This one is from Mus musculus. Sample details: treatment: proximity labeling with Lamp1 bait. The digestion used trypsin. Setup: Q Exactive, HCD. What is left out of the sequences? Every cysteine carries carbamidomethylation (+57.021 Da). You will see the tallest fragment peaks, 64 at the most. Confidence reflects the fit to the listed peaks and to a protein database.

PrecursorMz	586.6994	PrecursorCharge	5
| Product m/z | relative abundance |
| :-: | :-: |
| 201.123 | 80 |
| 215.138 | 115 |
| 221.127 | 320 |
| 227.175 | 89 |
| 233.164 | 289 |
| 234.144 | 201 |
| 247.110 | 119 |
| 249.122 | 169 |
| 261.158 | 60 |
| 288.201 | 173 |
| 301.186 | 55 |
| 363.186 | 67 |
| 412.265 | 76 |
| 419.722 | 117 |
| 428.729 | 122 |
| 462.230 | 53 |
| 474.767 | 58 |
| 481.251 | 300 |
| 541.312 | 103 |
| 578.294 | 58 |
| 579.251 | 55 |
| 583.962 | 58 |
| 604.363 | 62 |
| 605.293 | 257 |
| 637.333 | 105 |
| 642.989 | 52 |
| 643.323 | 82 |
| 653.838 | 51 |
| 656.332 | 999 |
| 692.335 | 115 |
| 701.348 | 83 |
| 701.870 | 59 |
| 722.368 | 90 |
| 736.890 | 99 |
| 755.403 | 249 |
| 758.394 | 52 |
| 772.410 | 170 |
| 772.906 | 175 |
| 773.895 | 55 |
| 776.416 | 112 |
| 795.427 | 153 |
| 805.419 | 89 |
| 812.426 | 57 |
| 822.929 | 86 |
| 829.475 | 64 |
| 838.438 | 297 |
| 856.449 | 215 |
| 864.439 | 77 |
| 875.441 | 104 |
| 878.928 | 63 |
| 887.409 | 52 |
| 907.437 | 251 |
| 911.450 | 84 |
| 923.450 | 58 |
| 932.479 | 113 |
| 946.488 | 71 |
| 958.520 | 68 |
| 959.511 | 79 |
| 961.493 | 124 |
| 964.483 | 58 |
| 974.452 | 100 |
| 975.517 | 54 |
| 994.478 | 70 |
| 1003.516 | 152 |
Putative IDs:
* RLAAEDVTFIGPDTHAIQAM(ox)GDKIESK - 99%
Modified residues: oxidation on M20; Theoretical neutral mass: 2928.4651 Da; Precursor error: -1.5 ppm; Bonds covered: 16 of 26; Organism: Mus musculus; Residues whose order the peaks leave open: R1-A4, P12-T14, A16-Q18, G21-D22, K23-I24, S26-K27
Assigned peaks:
201.123 int. VT
221.127 int. TF-28
233.164 int. FI-28
234.144 y2
249.122 int. TF
261.158 int. FI
363.186 y3
412.265 b4
419.722 b8-18^2
428.729 b8^2
462.230 y8^2
541.312 b5
604.363 y5
605.293 y17^3
642.989 y18^3
643.323 y18^3 isotope
653.838 y12^2
656.332 b6
722.368 y13^2
755.403 b7
758.394 y7-18
776.416 y7
838.438 b8-18
856.449 b8
875.441 y17-64^2
878.928 y16^2
907.437 y17^2
923.450 y8
975.517 a9
994.478 y9
1003.516 b9